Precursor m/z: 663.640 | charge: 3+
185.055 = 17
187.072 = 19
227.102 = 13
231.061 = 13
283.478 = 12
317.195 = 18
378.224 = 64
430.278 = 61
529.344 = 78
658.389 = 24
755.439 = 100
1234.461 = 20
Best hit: DDGGEKTETGEDPEVIAAR
Assignment confidence: 90%
Next best: nothing close
PTMs: none | Chemical formula: C80H129N23O36 | Monoisotopic mass: 1987.8971 Da | Matched intensity: 93% | Bond coverage: 6 of 18 | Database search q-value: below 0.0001 | From protein: Putative complexin-1 (cpx-1, Q9GUM7) | Location: 25-43 | Observed mass: 1987.898 Da
Matched peaks: 755.44 is y7, 529.34 is y5, 378.22 is y7^2, 430.28 is y4, 658.39 is y6, 1234.46 is b12, 187.07 is GE internal, 317.20 is y3, 227.10 is PE internal, 231.06 is b2

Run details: The sample was sourced from Caenorhabditis elegans. Experimental condition: material: whole animals, neuronal proteins labelled by TurboID; genotype: pan-neuronal pkc-1(A160E) gain of function; pan-neuronal TurboID; time: young adult; extract: streptavidin-enriched proteins, total peptides. Cleaved with trypsin. The spectra come from Q Exactive HF, and fragmentation was by HCD.